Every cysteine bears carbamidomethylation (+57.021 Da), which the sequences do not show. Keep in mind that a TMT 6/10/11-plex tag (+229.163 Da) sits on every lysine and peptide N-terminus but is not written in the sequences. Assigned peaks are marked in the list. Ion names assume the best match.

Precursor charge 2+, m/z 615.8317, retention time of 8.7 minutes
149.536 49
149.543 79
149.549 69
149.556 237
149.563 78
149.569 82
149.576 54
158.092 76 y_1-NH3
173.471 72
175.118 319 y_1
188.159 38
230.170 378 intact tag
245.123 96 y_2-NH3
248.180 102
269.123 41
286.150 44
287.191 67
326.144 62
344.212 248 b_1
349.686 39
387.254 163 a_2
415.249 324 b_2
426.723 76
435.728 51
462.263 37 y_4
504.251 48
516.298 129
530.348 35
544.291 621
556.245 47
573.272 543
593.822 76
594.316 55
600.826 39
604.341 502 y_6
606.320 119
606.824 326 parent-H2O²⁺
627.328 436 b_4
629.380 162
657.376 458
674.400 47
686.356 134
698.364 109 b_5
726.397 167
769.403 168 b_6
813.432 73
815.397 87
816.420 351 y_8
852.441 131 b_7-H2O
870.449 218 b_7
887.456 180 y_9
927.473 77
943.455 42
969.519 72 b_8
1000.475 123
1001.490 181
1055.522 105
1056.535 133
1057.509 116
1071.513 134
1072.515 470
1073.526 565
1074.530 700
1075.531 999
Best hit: NAPDAATVSR (0.99)
Formula: C48[13C]4H88N15[15N]O18; Monoisotopic mass: 1229.6567 Da; Matched intensity: 35%; Source protein: Phosphatase-like protein (CTHT_0068930, G0SH70); Protein's organism: Chaetomium thermophilum; Precursor neutral mass: 1229.649 Da; Residues the ladder does not order: P3-D4

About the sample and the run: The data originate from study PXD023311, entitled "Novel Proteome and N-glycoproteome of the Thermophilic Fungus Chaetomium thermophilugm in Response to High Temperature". Origin (species): Thermochaetoides thermophila. Experimental condition: strain: CGMCC 3.17990; material: mycelium; medium: CCM medium; time: 3 days growth; temperature: 30, 50 and 55 °C mixed in one TMT set; fraction: 11. Digestion was done with trypsin. The instrument was Q Exactive Plus, and the fragmentation method was HCD.